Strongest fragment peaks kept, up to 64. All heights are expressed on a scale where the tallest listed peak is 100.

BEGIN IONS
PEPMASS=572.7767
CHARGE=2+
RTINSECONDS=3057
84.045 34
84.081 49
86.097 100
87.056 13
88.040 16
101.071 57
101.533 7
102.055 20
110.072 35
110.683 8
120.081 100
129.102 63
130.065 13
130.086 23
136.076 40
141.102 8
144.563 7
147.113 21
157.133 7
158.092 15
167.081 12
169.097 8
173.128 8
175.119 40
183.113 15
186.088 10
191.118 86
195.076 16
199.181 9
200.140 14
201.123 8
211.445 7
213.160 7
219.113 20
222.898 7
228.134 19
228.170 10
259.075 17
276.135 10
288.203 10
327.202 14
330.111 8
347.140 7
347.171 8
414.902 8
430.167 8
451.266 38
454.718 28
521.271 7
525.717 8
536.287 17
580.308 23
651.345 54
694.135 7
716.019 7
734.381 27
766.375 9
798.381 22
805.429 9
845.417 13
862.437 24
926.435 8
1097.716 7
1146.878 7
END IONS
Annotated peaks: 175.12 -> y1 +R; 288.20 -> y2 +L; 451.27 -> y3 +Y; 580.31 -> y4 +E; 651.35 -> y5 +A; 798.38 -> y6 +M[+15.9949]; 926.44 -> y7 +Q; 219.11 -> b2 +AF; 347.17 -> b3 +Q; 158.09 -> y1-NH3; 734.38 -> y6-CH4SO; 862.44 -> y7-CH4SO; 454.72 -> y7-H2O++; 191.12 -> a2; 276.14 -> int(FQ); 347.14 -> int(QM[+15.9949]A); 84.05 -> immonium E-H2O; 86.10 -> immonium L/I; 101.07 -> immonium Q; 102.06 -> immonium E; 120.08 -> immonium F; 136.08 -> immonium Y
Putative peptide: AFQM[+15.9949]AEYLR, 99%
Mods: oxidation on M4
Molecular formula: C51H77N13O15S
Calculated monoisotopic mass: 1143.5383 Da
Error: +0.5 ppm
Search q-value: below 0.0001
Organism: Dicentrarchus labrax

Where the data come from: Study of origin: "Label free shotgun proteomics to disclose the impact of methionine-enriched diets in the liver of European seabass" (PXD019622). The specimen is from Dicentrarchus labrax. Recorded for this sample: material: liver; time: 85 days of feeding. Digestion enzyme: trypsin. For these measurements the instrument was Q Exactive.